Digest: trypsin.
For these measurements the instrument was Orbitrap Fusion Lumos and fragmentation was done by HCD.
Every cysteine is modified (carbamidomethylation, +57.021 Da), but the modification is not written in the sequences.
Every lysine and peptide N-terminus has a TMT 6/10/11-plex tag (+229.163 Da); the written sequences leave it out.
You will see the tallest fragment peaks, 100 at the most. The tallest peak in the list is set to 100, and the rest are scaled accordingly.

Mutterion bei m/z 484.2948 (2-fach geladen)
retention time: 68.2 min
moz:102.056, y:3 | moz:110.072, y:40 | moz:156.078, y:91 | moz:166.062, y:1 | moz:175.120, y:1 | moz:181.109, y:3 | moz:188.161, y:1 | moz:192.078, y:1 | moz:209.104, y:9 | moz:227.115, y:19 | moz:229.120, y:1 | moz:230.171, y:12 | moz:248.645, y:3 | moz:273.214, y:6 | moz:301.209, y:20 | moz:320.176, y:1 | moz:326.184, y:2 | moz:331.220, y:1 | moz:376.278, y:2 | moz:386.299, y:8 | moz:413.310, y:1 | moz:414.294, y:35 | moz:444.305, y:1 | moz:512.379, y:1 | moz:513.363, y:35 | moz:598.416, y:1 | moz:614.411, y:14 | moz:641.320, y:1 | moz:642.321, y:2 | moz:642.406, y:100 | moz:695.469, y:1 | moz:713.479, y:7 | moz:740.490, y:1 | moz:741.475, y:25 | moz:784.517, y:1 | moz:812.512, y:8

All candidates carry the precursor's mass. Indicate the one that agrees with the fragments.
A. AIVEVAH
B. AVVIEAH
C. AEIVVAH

Select A (AIVEVAH).

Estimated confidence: 99%
Peak annotations: imm(E) at 102.056; imm(H) at 110.072; y1+ at 156.078; y2-H2O+ at 209.104; y2+ at 227.115; VE internal at 229.120; tag ion at 230.171; a1+ at 273.214; b1+ at 301.209; y3+ at 326.184; a2+ at 386.299; b2+ at 414.294; b3+ at 513.363; a4+ at 614.411; b4+ at 642.406; a5+ at 713.479; b5+ at 741.475; a6+ at 784.517; b6+ at 812.512